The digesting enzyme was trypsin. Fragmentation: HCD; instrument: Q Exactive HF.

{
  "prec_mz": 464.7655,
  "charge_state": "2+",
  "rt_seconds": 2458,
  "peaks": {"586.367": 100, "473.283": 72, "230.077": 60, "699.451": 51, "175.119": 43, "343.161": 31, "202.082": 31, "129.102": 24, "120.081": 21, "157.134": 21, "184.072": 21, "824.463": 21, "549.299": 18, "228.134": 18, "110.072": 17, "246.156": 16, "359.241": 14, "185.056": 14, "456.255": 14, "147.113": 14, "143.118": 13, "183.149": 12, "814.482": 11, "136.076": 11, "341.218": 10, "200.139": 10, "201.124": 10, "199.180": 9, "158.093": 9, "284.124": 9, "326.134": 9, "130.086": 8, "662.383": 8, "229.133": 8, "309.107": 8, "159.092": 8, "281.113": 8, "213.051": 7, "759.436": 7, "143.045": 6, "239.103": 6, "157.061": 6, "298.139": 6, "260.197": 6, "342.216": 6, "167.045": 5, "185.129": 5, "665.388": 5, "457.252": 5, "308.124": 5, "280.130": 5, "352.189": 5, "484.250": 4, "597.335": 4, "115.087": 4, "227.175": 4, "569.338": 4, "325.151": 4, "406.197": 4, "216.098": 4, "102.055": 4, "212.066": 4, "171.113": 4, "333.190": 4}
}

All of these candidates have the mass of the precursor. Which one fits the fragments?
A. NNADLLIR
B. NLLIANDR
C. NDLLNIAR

C: NDLLNIAR.

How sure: 99%
Peak annotations: y1 (175.119); y2 (246.156); y3 (359.241); y4 (473.283); y5 (586.367); y6 (699.451); y7 (814.482); b2 (230.077); b3 (343.161); y1-NH3 (158.093); y2-NH3 (229.133); y3-NH3 (342.216); y5-NH3 (569.338); b2-H2O (212.066); b2-NH3 (213.051); b3-H2O (325.151); b3-NH3 (326.134); a2 (202.082); precursor-NH3(2+) (456.255); IA-CO internal (157.134); IA internal (185.129); LL-CO internal (199.180); LN-CO internal (200.139); LL internal (227.175); LN internal (228.134); LLN internal (341.218)